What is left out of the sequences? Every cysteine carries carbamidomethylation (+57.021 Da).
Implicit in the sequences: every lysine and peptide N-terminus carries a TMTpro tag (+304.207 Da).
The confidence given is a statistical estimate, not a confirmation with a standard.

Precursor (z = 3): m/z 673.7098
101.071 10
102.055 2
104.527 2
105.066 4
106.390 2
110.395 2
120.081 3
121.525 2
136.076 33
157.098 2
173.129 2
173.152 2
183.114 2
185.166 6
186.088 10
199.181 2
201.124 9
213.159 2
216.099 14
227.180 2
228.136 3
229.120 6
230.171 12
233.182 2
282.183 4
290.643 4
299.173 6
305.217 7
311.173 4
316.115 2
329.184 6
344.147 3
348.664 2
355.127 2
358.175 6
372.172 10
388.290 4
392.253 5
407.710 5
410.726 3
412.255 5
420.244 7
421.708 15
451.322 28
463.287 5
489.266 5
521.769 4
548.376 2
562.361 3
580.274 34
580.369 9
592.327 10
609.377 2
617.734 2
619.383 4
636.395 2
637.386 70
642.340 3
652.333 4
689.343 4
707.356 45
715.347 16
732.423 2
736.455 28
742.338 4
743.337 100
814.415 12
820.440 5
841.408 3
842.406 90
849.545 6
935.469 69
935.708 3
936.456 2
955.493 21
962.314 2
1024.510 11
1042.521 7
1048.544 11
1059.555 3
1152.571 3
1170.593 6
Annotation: 451.322 = y1; 580.369 = y2; 637.386 = y3; 736.455 = y4; 849.545 = y5; 420.244 = b1; 580.274 = b2; 743.337 = b3; 842.406 = b4; 955.493 = b5; 1042.521 = b6; 1170.593 = b7; 562.361 = y2-H2O; 1024.510 = b6-H2O; 1152.571 = b7-H2O; 392.253 = a1; 715.347 = a3; 814.415 = a4; 157.098 = internal VG; 173.129 = internal LS-CO; 183.114 = internal LS-H2O; 185.166 = internal VL-CO; 201.124 = internal LS; 213.159 = internal VL; 216.099 = internal SQ; 311.173 = internal LSQ-H2O; 329.184 = internal LSQ; 101.071 = imm Q; 102.055 = imm E; 136.076 = imm Y; 305.217 = tag ion
ID: DCYVLSQLVGEK (0.99)
Mods: only the fixed ones
Calculated mass: 2018.1004 Da
Precursor mass error: +3.6 ppm
Bonds covered: 11 of 11
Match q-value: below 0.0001
Source protein: Arsenite methyltransferase (As3mt, Q91WU5)
Neutral mass: 2018.108 Da

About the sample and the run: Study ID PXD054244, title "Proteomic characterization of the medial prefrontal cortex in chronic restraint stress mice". Material from Mus musculus was analysed. Conditions of this sample: material: medial prefrontal cortex. Peptides were generated by digestion with trypsin. Recorded on Orbitrap Fusion Lumos.